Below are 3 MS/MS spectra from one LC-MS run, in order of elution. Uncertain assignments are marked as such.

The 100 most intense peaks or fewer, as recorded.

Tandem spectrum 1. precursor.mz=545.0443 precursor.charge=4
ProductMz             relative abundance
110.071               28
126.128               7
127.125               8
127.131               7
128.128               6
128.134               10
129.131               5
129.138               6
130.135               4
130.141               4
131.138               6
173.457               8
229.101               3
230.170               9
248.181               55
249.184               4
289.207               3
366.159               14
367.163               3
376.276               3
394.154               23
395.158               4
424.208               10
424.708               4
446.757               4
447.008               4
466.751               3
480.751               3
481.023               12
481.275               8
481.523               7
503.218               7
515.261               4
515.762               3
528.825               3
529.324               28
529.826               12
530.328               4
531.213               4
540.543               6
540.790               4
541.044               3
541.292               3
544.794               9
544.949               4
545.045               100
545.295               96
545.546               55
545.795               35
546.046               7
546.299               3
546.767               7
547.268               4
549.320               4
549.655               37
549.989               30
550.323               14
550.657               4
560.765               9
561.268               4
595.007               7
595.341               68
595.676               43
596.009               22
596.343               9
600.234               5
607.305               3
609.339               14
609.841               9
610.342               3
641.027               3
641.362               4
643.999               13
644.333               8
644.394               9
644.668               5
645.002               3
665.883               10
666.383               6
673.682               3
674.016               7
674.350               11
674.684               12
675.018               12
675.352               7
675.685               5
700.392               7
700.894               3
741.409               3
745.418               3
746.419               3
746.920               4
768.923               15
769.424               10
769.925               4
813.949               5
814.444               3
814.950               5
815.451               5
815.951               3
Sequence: no peptide assigned

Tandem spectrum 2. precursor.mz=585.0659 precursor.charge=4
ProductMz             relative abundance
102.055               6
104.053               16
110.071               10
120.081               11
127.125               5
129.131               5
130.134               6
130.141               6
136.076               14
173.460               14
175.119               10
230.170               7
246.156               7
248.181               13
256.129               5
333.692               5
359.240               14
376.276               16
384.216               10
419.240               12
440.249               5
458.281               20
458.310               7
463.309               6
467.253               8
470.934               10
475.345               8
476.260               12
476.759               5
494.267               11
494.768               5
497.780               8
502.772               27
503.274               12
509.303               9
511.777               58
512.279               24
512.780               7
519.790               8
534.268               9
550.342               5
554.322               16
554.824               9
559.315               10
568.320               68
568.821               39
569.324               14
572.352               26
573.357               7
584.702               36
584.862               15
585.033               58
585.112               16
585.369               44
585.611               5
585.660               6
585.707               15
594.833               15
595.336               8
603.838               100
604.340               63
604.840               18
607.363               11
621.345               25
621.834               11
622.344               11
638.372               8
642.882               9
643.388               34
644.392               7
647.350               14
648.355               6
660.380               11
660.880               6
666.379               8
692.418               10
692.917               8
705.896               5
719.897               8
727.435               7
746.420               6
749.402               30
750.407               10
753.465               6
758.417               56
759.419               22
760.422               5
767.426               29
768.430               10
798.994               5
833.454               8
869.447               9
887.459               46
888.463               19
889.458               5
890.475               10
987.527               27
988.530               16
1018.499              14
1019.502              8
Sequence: unknown

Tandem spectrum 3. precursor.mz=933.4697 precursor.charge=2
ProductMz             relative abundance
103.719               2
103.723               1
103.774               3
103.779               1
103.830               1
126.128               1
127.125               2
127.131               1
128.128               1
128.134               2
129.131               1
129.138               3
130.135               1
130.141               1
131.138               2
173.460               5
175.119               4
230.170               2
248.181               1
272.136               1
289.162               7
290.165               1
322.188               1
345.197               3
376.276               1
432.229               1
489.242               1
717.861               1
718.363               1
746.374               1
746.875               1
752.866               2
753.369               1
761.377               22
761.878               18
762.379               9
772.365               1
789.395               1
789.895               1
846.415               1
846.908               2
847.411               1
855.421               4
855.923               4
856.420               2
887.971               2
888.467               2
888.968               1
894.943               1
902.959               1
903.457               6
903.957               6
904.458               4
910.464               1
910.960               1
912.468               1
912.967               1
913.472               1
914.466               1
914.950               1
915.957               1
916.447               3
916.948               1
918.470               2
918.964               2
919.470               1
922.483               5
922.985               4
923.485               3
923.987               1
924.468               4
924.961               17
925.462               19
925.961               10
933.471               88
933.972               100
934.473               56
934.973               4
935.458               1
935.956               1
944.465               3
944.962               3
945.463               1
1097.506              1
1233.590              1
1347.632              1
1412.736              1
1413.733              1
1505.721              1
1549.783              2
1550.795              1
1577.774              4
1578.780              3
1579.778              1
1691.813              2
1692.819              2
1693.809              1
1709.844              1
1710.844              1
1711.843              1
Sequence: unidentified

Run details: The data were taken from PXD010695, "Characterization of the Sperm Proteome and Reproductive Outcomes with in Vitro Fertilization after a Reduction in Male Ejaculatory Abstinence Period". Sample from Homo sapiens. Sample conditions: material: sperm from semen; clinical group: normal. Proteins were digested with trypsin. Run on Orbitrap Fusion, fragmented with HCD.